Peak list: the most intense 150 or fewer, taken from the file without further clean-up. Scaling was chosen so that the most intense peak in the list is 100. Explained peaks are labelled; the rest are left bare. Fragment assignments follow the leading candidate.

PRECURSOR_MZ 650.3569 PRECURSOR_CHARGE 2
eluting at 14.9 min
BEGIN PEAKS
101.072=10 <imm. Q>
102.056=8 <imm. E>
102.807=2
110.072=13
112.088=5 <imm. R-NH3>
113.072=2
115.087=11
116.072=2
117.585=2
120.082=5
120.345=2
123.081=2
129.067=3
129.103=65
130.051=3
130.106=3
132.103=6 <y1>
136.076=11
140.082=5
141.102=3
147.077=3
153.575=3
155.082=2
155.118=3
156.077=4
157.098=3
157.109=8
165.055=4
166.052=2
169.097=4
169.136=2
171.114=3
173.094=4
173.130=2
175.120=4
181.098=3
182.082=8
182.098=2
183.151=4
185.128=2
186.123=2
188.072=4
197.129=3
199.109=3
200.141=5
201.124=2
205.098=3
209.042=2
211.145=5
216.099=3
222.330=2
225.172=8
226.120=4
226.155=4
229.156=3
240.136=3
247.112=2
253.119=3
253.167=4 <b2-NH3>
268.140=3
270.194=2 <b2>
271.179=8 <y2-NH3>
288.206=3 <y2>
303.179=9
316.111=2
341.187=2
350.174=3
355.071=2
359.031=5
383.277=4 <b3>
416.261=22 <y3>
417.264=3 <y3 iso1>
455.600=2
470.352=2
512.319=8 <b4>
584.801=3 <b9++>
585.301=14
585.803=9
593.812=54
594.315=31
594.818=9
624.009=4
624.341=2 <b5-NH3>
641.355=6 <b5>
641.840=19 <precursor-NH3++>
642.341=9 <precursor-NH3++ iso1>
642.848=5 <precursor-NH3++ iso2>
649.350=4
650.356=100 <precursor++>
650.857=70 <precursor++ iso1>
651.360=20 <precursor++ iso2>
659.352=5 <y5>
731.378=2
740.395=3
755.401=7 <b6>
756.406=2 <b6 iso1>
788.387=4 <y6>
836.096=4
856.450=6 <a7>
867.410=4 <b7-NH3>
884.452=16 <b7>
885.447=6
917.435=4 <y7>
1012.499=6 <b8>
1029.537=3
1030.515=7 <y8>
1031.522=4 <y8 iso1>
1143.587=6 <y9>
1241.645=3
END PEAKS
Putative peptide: RLLEENEQRL, 99%
PTMs: none
Chemical formula: C54H94N18O19
Calculated monoisotopic mass: 1298.6943 Da
Matched intensity: 47%
Bonds covered: 9 of 9
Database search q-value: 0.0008
Source protein: ATP synthase subunit b (atpF, A0A0K2GI75)
Specificity: one end was not made by the enzyme
Residues whose order the peaks leave open: none

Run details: Sample: Nitrospira moscoviensis. The sample: strain: M-1; genome: NZ_CP011801.1; material: cells; medium: NOB mineral salts medium with nitrite; setting: membrane bioreactor, steady state; extract: membrane protein fraction (DDM solubilised). Proteins were cut into peptides with chymotrypsin. Instrument: Q Exactive.